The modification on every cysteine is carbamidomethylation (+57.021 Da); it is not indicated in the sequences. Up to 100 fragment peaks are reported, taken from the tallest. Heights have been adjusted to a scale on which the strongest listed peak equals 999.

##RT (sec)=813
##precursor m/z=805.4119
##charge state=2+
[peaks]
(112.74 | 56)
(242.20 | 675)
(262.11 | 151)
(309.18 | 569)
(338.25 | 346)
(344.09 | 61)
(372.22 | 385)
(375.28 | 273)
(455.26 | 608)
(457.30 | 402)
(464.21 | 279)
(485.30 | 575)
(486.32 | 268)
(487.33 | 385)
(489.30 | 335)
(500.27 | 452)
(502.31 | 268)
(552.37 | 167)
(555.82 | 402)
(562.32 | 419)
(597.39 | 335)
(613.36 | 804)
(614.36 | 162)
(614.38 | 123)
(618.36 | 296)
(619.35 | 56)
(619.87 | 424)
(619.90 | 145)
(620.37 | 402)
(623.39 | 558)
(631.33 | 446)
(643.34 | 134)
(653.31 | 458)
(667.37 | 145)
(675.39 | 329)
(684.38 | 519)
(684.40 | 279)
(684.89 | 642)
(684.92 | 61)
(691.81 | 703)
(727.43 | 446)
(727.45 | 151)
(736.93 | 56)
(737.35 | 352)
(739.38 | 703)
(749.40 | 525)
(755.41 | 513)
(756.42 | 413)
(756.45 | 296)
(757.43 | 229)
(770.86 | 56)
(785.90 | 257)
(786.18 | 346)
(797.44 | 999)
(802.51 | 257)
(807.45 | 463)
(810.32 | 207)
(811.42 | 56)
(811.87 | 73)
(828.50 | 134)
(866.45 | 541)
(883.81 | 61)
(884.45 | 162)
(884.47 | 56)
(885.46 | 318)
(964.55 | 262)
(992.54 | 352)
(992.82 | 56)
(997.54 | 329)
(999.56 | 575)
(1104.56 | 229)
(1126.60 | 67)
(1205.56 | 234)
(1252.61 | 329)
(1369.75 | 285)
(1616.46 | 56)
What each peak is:
262.11 y2 +SR
375.28 y3 +L
489.30 y4 +N
618.36 y5 +E
755.41 y6 +H
884.45 y7 +E
997.54 y8 +I
619.87 y10++ +LQ
684.38 y11++ +E
372.22 b3 +LEE
485.30 b4 +L
613.36 b5 +Q
992.54 b8 +IEH
1104.56 b9-NH3
344.09 a3
964.55 a8
614.36 b5 isotope
619.35 y5 isotope
First choice: LEELQIEHENLSR
Match confidence: 0.99
Mods: none
Calculated monoisotopic mass: 1608.8107 Da
Intensity explained: 24%
From protein: Kelch repeat-containing protein 1 (KEL1, P38853)
Position in protein: 894-906
Protein's organism: Saccharomyces cerevisiae

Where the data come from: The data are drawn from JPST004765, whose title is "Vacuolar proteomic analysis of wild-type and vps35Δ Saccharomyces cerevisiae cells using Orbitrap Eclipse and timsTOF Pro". The sample comes from Saccharomyces cerevisiae. Sample conditions: strain: BY4741; material: isolated vacuoles; genotype: vps35 deletion; time: stationary phase. Digested with trypsin. Fragment tolerance: 0.5 m/z.